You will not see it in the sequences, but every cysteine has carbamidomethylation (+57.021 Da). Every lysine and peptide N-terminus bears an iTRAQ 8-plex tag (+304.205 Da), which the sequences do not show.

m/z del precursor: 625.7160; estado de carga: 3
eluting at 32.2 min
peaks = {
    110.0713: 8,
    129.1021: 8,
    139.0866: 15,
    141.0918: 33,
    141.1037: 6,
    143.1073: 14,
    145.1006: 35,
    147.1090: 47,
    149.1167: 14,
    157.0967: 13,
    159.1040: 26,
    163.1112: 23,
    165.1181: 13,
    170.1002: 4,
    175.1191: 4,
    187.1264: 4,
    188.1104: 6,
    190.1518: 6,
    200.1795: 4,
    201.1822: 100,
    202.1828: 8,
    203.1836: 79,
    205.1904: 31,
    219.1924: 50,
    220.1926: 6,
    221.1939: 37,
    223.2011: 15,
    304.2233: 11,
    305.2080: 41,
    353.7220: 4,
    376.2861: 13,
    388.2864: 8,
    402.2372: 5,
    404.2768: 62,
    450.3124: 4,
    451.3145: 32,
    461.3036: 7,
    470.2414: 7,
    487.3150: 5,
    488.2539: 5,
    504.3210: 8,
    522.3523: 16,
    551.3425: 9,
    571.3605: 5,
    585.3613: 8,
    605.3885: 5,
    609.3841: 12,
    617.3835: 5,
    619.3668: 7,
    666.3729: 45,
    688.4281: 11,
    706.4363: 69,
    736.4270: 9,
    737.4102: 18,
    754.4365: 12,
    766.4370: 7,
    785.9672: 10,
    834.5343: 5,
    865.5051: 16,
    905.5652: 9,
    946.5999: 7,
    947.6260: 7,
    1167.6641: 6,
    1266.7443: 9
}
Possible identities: {"VFDAKPSAK": "confident, 99%"}
Mods: only the fixed ones; Formula: C65[13C]21H143N20[15N]3O22; Intensity explained: 28%; Bond coverage: 8 of 8; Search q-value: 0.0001; Observed mass: 1874.126 Da
Fragment assignments:
  353.7220 y4++
  376.2861 a1
  404.2768 b1
  451.3145 y1
  522.3523 y2
  551.3425 b2
  585.3613 b5++
  605.3885 y6++
  609.3841 y3
  619.3668 int. DAK
  666.3729 b3
  688.4281 y4-H2O
  706.4363 y4
  737.4102 b4
  766.4370 int. FDAK

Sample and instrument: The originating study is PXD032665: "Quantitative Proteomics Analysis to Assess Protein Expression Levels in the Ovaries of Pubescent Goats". Material from Capra hircus was analysed. Proteolysis: trypsin. Instrument | Q Exactive HF.